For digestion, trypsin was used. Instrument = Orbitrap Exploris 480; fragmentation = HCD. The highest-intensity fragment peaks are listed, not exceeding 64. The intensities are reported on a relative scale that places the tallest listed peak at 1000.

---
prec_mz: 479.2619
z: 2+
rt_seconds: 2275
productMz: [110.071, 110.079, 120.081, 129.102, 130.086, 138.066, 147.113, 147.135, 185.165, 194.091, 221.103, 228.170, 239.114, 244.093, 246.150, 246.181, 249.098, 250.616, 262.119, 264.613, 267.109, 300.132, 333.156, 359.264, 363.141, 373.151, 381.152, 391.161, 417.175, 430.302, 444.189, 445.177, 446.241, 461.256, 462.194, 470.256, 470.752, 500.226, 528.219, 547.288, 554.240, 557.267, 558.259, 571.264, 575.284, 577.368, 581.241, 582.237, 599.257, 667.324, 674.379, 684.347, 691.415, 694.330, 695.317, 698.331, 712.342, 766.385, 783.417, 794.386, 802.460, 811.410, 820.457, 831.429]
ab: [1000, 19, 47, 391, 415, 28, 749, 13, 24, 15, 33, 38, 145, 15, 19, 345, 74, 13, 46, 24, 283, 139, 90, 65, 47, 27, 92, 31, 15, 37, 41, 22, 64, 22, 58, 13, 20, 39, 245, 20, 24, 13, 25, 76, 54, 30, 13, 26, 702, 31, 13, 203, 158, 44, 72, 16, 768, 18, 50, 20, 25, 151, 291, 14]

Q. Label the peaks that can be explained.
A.
m/z 147.113: y1
m/z 246.181: y2
m/z 359.264: y3
m/z 430.302: y4
m/z 577.368: y5
m/z 691.415: y6
m/z 820.457: y7
m/z 267.109: b2
m/z 381.152: b3
m/z 528.219: b4
m/z 264.613: b4 2+
m/z 599.257: b5
m/z 300.132: b5 2+
m/z 712.342: b6
m/z 811.410: b7
m/z 129.102: y1-H2O
m/z 130.086: y1-NH3
m/z 228.170: y2-H2O
m/z 249.098: b2-H2O
m/z 363.141: b3-H2O
m/z 581.241: b5-H2O
m/z 582.237: b5-NH3
m/z 694.330: b6-H2O
m/z 695.317: b6-NH3
m/z 794.386: b7-NH3
m/z 239.114: a2
m/z 500.226: a4
m/z 571.264: a5
m/z 684.347: a6
m/z 783.417: a7
m/z 470.256: parent-H2O 2+
m/z 470.752: parent-NH3 2+
m/z 244.093: int(EN)
m/z 262.119: int(NF)
m/z 333.156: int(NFA)
m/z 373.151: int(ENF-H2O)
m/z 391.161: int(ENF)
m/z 446.241: int(NFAL)
m/z 110.071: imm H
m/z 120.081: imm F

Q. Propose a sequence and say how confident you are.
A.
1) HENFALVK (confidence 99%)